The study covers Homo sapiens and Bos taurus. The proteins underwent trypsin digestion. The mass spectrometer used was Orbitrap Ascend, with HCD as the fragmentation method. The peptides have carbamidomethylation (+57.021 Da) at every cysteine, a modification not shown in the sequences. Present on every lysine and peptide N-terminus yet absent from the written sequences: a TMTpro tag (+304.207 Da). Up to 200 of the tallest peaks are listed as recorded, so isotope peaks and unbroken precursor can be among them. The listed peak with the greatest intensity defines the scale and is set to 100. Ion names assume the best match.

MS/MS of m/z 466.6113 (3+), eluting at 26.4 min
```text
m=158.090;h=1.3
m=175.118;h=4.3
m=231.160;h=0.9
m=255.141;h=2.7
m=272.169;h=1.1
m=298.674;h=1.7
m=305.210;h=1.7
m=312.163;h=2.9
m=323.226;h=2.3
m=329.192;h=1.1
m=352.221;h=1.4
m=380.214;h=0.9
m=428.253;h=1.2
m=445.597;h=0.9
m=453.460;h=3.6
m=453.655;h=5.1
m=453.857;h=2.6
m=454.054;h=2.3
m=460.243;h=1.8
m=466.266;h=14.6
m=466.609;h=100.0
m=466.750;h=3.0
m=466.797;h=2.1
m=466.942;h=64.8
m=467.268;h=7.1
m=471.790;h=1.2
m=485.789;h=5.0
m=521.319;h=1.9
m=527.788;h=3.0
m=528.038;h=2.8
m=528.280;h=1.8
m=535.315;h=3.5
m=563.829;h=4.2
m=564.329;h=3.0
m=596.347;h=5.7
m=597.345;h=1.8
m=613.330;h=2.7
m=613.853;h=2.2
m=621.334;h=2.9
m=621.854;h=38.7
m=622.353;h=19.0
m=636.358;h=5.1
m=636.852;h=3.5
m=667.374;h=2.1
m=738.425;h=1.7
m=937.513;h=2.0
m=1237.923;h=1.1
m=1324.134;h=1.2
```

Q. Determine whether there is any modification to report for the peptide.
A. No, there is none to report.

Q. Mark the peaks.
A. 175.12 (y(1)+ +R) | 272.17 (y(2)+ +P) | 329.19 (y(3)+ +G) | 428.25 (y(4)+ +V) | 596.35 (y(6)+ +PA) | 298.67 (y(6)++) | 667.37 (y(7)+ +A) | 738.43 (y(8)+ +A) | 937.51 (y(10)+ +AQ) | 231.16 (b(1)++ +R) | 485.79 (b(7)++) | 535.32 (b(8)++ +V) | 563.83 (b(9)++ +G) | 158.09 (y(1)-NH3+) | 255.14 (y(2)-NH3+) | 312.16 (y(3)-NH3+) | 466.61 (precursor+++) | 305.21 (whole tag) | 466.94 (precursor+++ 13C) | 564.33 (b(9)++ 13C) | 597.35 (y(6)+ 13C)

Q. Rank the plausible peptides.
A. RAQAAPAVGPR
Confidence in the match: high, 99%